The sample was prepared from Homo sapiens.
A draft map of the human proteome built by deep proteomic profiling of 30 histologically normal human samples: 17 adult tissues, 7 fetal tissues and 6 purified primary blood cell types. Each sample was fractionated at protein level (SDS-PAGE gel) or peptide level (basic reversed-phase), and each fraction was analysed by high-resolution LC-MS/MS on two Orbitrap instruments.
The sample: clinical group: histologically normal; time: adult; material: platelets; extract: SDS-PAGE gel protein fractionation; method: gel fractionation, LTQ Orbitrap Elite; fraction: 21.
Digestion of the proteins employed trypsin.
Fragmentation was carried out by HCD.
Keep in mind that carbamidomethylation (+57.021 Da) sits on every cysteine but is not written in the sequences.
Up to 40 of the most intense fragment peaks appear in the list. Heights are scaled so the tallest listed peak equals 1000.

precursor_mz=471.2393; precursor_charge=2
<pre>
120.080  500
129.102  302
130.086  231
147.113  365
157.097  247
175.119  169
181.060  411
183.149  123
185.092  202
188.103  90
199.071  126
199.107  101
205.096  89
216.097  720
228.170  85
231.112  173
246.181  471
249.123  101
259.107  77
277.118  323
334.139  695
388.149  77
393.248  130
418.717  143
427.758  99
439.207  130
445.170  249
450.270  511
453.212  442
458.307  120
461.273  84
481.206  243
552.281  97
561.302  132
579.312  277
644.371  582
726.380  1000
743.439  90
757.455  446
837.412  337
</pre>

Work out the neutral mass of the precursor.
940.464 Da, obtained as 2 × (m/z − 1.00728).

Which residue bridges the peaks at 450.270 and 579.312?
With a residue mass of 129.043, glutamate (E) matches the gap of 129.042.

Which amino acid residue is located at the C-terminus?
Lysine (K)

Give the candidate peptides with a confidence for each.
SQFEGFVK
Match confidence: almost certain

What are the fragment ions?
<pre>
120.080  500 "imm. F"
129.102  302 "y1-H2O+"
130.086  231 "y1-NH3+"
147.113  365 "y1+"
157.097  247 "n/a"
175.119  169 "n/a"
181.060  411 "n/a"
183.149  123 "n/a"
185.092  202 "n/a"
188.103  90 "a2+"
199.071  126 "b2-NH3+"
199.107  101 "n/a"
205.096  89 "int GF"
216.097  720 "b2+"
228.170  85 "y2-H2O+"
231.112  173 "n/a"
246.181  471 "y2+"
249.123  101 "int FE-CO"
259.107  77 "int FE-H2O"
277.118  323 "int FE"
334.139  695 "int FEG"
388.149  77 "n/a"
393.248  130 "y3+"
418.717  143 "y7-H2O++"
427.758  99 "n/a"
439.207  130 "n/a"
445.170  249 "n/a"
450.270  511 "y4+"
453.212  442 "n/a"
458.307  120 "n/a"
461.273  84 "n/a"
481.206  243 "int FEGF"
552.281  97 "n/a"
561.302  132 "y5-H2O+"
579.312  277 "y5+"
644.371  582 "n/a"
726.380  1000 "y6+"
743.439  90 "n/a"
757.455  446 "n/a"
837.412  337 "y7-NH3+"
</pre>